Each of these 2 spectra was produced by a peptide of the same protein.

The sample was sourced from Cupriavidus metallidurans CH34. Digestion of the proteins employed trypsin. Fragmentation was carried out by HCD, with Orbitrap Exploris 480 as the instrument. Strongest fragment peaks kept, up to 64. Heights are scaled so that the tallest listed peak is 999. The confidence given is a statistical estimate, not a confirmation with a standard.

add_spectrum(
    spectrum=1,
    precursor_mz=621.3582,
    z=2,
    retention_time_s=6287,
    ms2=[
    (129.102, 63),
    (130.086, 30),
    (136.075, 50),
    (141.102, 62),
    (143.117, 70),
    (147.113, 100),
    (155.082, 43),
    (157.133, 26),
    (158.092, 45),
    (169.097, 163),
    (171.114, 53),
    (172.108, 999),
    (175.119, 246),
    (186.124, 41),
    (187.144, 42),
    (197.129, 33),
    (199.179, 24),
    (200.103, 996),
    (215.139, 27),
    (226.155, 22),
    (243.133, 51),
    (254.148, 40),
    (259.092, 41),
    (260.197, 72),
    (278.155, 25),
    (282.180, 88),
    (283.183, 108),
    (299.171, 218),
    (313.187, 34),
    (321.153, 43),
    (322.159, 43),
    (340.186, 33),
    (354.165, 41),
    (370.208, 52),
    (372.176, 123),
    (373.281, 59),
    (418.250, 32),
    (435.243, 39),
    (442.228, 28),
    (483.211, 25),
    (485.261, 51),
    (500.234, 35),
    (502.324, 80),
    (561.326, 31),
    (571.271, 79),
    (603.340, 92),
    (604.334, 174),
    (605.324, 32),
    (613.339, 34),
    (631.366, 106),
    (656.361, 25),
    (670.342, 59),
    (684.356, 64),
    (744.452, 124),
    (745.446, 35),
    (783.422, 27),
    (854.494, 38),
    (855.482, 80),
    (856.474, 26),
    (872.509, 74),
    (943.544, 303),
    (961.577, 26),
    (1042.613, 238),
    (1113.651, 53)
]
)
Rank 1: [Carbamidomethyl]-AAVAQIEELLK - 85%; alternatively something else - 15%
Labelled peaks: 129.102: y(1)-H2O, 130.086: y(1)-NH3, 143.117: internal AV-CO, 147.113: y(1), 171.114: internal AV, 172.108: a(2), 200.103: b(2), 215.139: internal IE-CO, 243.133: internal IE, 259.092: internal EE, 260.197: y(2), 299.171: b(3), 313.187: internal AQI, 354.165: internal IEE-H2O, 370.208: b(4), 372.176: internal IEE, 373.281: y(3), 442.228: internal AQIE, 485.261: internal IEEL, 500.234: internal QIEE, 502.324: y(4), 631.366: y(5), 744.452: y(6), 854.494: y(7)-H2O, 855.482: y(7)-NH3, 872.509: y(7), 943.544: y(8), 1042.613: y(9), 1113.651: y(10)

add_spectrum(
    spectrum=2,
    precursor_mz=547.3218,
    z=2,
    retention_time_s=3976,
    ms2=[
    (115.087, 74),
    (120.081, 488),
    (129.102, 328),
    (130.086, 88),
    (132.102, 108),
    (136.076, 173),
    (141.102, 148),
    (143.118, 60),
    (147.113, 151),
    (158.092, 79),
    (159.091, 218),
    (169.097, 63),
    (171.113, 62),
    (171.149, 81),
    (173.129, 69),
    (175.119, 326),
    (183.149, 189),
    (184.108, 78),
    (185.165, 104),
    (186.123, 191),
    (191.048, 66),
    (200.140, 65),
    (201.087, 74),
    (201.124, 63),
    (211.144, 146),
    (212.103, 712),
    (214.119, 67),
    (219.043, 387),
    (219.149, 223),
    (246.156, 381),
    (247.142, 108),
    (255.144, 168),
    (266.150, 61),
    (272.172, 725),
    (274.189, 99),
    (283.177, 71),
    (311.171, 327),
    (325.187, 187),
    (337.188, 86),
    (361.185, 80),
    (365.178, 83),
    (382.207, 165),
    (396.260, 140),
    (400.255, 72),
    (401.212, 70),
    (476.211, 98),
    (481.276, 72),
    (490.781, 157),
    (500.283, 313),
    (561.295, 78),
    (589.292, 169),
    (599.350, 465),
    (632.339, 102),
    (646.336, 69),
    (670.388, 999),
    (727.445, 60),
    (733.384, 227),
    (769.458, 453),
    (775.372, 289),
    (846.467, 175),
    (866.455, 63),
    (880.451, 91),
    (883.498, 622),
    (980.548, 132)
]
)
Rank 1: LPNVAVVEPR - 99%
Labelled peaks: 143.118: internal VA-CO, 158.092: y(1)-NH3, 171.113: internal VA, 175.119: y(1), 183.149: a(2), 184.108: internal PN-CO, 186.123: internal NV-CO, 211.144: b(2), 212.103: internal PN, 214.119: internal NV, 255.144: y(2)-NH3, 272.172: y(2), 311.171: internal PNV, 325.187: b(3), 382.207: internal PNVA, 401.212: y(3), 481.276: internal PNVAV, 490.781: y(9) 2+, 500.283: y(4), 599.350: y(5), 670.388: y(6), 769.458: y(7), 883.498: y(8), 980.548: y(9)

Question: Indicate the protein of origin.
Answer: Large ribosomal subunit protein uL4 (rplD, Q1LI38).

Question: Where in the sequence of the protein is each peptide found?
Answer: LPNVAVVEPR (169-178), AAVAQIEELLK (196-206).

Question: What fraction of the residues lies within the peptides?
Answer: 21 of 206 residues, which is 10%.